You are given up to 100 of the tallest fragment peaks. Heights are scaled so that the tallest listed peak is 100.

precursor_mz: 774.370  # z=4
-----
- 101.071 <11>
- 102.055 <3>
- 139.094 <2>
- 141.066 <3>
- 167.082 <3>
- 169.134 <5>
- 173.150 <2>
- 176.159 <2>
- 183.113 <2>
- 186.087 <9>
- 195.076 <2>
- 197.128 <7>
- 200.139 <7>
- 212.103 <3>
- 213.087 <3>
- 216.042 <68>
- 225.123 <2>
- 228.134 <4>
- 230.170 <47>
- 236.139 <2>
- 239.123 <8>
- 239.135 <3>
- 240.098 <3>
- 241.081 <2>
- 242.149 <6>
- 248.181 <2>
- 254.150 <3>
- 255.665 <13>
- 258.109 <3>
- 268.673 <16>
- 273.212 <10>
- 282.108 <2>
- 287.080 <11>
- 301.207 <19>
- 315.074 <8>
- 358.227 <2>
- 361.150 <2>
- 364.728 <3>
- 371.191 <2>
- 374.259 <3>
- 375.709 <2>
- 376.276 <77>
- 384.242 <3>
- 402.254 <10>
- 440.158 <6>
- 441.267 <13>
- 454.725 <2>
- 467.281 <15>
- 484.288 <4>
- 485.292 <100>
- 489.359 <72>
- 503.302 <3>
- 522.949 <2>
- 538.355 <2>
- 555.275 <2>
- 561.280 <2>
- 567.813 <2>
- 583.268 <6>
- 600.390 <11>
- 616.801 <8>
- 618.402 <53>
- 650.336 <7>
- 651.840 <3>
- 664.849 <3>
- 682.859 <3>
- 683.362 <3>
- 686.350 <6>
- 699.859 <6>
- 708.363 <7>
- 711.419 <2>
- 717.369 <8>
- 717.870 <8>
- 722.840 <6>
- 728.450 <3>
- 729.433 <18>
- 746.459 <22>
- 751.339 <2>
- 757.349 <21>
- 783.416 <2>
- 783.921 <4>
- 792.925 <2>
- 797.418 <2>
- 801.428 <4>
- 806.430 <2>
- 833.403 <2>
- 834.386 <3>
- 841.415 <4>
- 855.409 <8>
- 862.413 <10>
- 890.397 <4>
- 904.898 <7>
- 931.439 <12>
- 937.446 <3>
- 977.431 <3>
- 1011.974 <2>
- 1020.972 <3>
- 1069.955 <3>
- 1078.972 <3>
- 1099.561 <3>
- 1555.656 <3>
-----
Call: no peptide assigned

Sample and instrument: The biological source of the sample is Homo sapiens. The sample: material: epithelial cells; health: HER2-positive breast cancer; extract: phosphotyrosine immunoprecipitation and IMAC phosphopeptide enrichment. Protein digestion was performed with trypsin. The spectra come from Q Exactive, and fragmentation was by HCD.